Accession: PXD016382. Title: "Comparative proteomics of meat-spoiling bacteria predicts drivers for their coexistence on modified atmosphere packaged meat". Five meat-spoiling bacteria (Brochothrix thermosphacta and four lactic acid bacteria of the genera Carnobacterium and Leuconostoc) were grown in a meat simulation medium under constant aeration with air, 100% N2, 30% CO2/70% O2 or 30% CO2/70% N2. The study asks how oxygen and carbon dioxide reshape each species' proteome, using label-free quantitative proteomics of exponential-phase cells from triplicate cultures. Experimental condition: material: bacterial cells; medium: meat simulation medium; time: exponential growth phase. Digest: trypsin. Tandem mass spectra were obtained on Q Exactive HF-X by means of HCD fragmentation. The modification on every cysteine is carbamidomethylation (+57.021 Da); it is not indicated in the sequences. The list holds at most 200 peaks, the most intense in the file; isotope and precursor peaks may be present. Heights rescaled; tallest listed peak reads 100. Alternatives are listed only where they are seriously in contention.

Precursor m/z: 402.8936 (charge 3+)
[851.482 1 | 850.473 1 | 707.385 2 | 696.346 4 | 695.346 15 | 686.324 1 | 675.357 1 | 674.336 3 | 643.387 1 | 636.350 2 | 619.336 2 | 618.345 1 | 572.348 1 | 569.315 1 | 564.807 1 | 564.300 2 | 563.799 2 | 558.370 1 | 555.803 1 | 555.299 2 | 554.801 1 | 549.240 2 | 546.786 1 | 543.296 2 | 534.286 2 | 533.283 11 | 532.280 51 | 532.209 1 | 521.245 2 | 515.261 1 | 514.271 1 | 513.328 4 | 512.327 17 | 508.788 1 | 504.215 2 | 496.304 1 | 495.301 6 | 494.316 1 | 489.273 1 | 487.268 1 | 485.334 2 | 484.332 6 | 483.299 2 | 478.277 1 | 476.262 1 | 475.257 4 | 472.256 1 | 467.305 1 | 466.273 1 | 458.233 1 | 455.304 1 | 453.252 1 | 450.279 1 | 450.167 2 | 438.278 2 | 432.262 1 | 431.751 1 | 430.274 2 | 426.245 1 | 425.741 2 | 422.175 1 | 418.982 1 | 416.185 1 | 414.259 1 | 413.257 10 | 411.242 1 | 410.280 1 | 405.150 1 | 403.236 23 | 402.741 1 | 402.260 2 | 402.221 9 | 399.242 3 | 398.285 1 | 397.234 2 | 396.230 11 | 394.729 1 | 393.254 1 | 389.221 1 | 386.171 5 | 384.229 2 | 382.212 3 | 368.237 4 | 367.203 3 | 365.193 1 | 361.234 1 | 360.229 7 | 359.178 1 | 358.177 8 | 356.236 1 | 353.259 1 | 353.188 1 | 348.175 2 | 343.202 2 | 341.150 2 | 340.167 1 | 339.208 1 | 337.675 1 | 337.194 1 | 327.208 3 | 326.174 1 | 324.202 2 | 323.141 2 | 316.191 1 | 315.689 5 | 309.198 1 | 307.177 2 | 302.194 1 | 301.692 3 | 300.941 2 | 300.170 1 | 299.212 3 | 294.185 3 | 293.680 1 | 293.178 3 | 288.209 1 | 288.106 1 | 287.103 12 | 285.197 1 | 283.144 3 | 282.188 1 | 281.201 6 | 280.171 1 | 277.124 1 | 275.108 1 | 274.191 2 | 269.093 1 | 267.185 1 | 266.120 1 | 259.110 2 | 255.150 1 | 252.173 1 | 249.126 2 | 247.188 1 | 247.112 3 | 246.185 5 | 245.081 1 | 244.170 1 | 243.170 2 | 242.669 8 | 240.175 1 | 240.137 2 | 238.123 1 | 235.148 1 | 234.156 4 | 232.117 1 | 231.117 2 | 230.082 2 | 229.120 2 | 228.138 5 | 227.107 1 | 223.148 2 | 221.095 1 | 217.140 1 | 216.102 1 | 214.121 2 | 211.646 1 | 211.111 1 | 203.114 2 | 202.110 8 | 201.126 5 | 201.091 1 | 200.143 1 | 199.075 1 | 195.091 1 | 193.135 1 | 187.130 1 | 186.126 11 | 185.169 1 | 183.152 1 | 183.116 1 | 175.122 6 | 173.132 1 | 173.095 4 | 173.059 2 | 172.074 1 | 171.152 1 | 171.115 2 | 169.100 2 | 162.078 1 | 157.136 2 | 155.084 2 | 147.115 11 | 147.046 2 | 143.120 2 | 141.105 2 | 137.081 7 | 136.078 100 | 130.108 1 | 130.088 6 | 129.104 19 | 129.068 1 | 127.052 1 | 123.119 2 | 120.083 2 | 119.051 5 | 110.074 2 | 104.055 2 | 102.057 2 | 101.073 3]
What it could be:
#1 GKINVYGDNVK (0.99)
Modified residues: none; Elemental formula: C53H87N15O17; Calculated mass: 1205.6404 Da; Error: +15.3 ppm; Intensity explained: 57%; Backbone bonds with an ion: 9 of 10; Protein match: Uncharacterized protein (CKN69_07430, A0A2R7ZQK5); Taxon: Carnobacterium divergens; Neutral mass: 1205.659 Da
Ions assigned: 136.078: imm Y; 532.280: y5; 129.104: y1-H2O; 512.327: b5; 695.346: y6; 287.103: int(GDN); 396.230: b4-NH3; 147.115: y1; 533.283: y5 isotope; 186.126: b2; 413.257: b4; 137.081: imm Y isotope; 360.229: y3; 495.301: b5-NH3; 281.201: b3-H2O; 484.332: a5; 130.088: y1-NH3; 246.185: y2; 228.138: int(IN); 386.171: int(GDNV); 696.346: y6 isotope; 513.328: b5 isotope; 475.257: y4; 327.208: int(INV); 299.212: b3; 343.202: y3-NH3; 214.121: int(NV); 348.175: y6 2+; 450.167: int(YGDN); 169.100: b2-NH3; 397.234: b4-NH3 isotope; 230.082: int(DN); 173.059: int(GD); 534.286: y5 2nd isotope; 485.334: a5 isotope; 141.105: b3-H2O 2+; 414.259: b4 isotope; 514.271: y5-H2O; 200.143: int(IN-CO); 282.188: b3-NH3; 288.106: int(GDN) isotope; 494.316: b5-H2O; 455.304: int(KINV); 361.234: y3 isotope; 496.304: b5-NH3 isotope; 130.108: y1-H2O isotope; 221.095: int(YG); 458.233: y4-NH3; 187.130: b2 isotope; 356.236: int(KIN); 476.262: y4 isotope; 247.188: y2 isotope